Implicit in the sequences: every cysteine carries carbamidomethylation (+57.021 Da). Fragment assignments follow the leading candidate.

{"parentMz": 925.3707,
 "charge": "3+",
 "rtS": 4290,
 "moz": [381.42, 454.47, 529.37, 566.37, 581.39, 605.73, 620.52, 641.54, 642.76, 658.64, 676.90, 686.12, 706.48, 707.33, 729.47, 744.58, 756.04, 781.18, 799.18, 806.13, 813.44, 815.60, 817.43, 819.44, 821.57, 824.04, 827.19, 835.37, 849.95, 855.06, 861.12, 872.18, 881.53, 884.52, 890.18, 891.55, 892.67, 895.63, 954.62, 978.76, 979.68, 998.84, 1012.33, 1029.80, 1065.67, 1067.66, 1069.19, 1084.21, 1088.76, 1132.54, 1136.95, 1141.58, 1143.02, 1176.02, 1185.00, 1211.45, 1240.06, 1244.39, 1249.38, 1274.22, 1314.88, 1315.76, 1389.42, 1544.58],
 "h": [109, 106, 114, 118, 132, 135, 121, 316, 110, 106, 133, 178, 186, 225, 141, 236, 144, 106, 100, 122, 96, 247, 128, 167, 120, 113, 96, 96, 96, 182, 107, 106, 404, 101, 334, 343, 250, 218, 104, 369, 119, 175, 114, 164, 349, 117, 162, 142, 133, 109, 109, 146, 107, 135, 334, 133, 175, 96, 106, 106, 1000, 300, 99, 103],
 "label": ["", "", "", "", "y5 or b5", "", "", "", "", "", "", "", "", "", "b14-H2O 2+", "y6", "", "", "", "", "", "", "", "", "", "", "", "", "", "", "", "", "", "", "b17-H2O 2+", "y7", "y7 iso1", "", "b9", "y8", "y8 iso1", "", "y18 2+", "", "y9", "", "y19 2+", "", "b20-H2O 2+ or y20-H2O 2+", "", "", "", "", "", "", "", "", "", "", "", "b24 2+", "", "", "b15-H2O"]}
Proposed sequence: YTDSNGNSDDM(+15.99)DGSSFSSFYSSFIK (90%)
Mods: oxidation on M11; Formula: C118H164N28O48S; Monoisotopic mass: 2773.0974 Da; Precursor mass error: -2.6 ppm; Share of listed intensity explained: 35%; Backbone bonds with an ion: 8 of 24; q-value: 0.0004; Order not fixed by the main ion series: Y1-G6, S8-D9, D10-F16, Y20-I24

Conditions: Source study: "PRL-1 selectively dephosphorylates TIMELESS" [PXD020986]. Taxonomy: Drosophila melanogaster. The sample: strain: S2; material: cells, immunoprecipitated gel band. Peptides were produced with trypsin as the protease. Instrument = LTQ Orbitrap Elite; fragmentation = CID. Fragment m/z values are accurate only to about 0.5.